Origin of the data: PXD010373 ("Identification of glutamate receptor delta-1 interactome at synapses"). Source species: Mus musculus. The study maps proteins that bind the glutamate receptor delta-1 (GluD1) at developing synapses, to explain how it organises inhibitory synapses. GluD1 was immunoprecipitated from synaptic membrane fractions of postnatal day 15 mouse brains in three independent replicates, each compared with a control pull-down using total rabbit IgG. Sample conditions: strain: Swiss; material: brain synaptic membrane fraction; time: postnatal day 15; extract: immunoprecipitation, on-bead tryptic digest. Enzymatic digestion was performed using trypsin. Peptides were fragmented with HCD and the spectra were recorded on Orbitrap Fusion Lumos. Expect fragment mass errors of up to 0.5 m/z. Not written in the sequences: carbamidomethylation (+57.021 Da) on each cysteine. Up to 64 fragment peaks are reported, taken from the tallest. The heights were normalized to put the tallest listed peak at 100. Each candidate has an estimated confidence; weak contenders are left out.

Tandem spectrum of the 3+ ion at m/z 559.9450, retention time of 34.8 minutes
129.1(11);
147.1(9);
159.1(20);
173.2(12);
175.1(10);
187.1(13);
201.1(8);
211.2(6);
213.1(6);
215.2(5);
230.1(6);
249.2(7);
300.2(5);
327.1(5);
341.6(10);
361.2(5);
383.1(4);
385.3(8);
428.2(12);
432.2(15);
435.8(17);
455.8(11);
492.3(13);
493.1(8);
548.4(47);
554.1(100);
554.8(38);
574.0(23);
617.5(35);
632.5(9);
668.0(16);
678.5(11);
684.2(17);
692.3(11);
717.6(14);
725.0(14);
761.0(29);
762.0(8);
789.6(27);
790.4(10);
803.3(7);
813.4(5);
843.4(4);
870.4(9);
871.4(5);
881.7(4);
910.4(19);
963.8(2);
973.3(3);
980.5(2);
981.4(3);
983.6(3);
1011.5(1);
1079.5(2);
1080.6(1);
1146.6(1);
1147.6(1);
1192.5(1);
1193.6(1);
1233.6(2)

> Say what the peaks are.
175.1 y1
361.2 y3
432.2 y4
341.6 y6++
385.3 y7++
870.4 y8
435.8 y8++
983.6 y9
492.3 y9++
1146.6 y10
574.0 y10++
383.1 y10+++
1233.6 y11
617.5 y11++
668.0 y12++
725.0 y13++
230.1 b2
213.1 b2-NH3
327.1 b3-NH3
428.2 b4-NH3
554.1 prec-H2O+++
871.4 y8 13C
1147.6 y10 13C

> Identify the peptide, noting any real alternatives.
* QTNTSYLTSHLAADR (very high, 99%)

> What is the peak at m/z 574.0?
The peak at m/z 574.0 is y10++: the last 10 residues (YLTSHLAADR), charge 2+.